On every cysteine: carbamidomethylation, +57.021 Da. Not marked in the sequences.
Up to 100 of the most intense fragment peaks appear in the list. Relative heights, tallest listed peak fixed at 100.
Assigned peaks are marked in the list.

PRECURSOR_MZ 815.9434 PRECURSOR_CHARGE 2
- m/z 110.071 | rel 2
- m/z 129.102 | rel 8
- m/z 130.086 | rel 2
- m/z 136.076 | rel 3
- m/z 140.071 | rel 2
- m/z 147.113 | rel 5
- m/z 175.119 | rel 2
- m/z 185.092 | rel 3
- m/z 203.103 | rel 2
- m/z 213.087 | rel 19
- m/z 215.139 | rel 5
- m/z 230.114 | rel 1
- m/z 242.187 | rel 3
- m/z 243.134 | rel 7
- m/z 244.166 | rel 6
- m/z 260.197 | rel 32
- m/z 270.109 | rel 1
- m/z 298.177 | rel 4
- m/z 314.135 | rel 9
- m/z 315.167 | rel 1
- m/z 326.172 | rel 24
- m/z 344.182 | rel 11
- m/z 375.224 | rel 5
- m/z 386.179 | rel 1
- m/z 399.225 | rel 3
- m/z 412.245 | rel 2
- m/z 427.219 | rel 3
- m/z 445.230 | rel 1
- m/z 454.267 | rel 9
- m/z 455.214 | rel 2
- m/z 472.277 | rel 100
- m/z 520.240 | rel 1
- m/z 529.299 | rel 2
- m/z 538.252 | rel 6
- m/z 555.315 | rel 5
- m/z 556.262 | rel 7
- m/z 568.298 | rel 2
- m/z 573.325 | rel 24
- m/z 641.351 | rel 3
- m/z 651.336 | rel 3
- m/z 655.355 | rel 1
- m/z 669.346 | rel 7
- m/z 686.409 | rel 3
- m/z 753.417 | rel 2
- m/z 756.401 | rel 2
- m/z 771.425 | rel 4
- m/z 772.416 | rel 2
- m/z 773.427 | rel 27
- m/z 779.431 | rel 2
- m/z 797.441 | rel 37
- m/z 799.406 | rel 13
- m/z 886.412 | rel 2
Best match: no peptide assigned
Precursor neutral mass: 1629.872 Da

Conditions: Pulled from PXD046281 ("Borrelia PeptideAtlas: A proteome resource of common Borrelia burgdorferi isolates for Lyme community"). Source organism: Borreliella burgdorferi. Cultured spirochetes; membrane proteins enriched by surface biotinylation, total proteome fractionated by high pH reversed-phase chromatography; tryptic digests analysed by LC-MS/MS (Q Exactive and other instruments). Sample details: run type: fraction series; strain: B31-5A4; extract: total proteome, high pH reversed-phase fractionation; fraction: fraction 8.